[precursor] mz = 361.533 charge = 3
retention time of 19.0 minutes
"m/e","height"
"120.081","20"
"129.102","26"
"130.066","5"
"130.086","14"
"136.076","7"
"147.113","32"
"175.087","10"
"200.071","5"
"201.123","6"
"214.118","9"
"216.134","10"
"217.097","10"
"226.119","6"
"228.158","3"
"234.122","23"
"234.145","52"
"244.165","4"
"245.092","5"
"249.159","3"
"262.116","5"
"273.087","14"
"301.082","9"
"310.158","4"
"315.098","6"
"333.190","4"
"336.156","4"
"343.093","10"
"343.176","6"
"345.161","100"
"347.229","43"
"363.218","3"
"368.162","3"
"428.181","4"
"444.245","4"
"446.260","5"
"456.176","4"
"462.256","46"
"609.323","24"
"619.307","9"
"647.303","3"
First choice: EDIRPEVPK
Certainty: 0.90
Mods: none
Monoisotopic mass: 1081.5768 Da
Intensity explained: 14%
Cleavages seen: 3 of 8
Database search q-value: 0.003
Precursor neutral mass: 1081.577 Da
Order not shown by the fragments: E1-I3, R4-V7
Fragment ions: y1-H2O (129.102), y1-NH3 (130.086), y1 (147.113), y2 (244.165), y6^2 (363.218)

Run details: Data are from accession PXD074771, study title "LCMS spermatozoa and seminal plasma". Taxonomy: Equus caballus. Sample conditions: material: seminal plasma. Digest: trypsin. Run on Q Exactive HF, fragmented with HCD.